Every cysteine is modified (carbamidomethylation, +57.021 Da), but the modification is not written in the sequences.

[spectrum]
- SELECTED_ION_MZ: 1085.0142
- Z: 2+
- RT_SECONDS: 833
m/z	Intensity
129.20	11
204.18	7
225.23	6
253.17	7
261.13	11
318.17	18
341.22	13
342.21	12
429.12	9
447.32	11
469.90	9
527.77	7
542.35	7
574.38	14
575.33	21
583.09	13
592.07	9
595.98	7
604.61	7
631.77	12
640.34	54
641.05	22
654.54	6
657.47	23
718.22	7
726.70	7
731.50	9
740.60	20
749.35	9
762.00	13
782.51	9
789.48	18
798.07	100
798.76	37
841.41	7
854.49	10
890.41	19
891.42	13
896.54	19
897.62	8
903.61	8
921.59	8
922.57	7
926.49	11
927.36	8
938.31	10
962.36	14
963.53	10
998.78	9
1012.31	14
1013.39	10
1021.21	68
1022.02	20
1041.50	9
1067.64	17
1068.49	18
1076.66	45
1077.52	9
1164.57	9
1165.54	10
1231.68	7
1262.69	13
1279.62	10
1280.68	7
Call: RLQQQQRPEDAEDGAEGGGK - 0.99
Calculated mass: 2168.0206 Da | Bond coverage: 11 of 19 | Protein match: RNA cytosine C(5)-methyltransferase NSUN2 (NSUN2, Q08J23) | Location: 9-28 | Protein's organism: Homo sapiens | Observed mass: 2168.014 Da | Residues the ladder does not order: R1-Q5, P8-E9, A11-E12, G14-A15, G19-K20
Explained peaks: 129.20 is a1+ or y1-H2O+, 204.18 is y2+, 253.17 is b2-NH3+, 261.13 is y3+, 318.17 is y4+, 447.32 is y5+, 575.33 is y7+, 640.34 is b10++, 654.54 is b5+, 740.60 is b12++, 782.51 is b6+, 798.07 is b13++, 890.41 is y10+, 891.42 is y10+ isotope, 921.59 is b7-NH3+, 926.49 is b16++, 938.31 is b7+, 1164.57 is b9+, 1231.68 is y13+, 1262.69 is b10-NH3+, 1279.62 is b10+, 1280.68 is b10+ isotope

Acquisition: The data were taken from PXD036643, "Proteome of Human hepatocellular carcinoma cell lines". In terms of species, the sample is from Homo sapiens. Sample details: run type: fraction series; strain: HCCLM3; material: cultured cells; health: hepatocellular carcinoma; medium: DMEM with 10% fetal bovine serum; extract: whole-cell lysate tryptic peptides, high-pH reversed-phase fractionated; fraction: 1. Digestion: trypsin. Instrument: Q Exactive HF (fragmentation by HCD). Fragment tolerance: 0.5 m/z.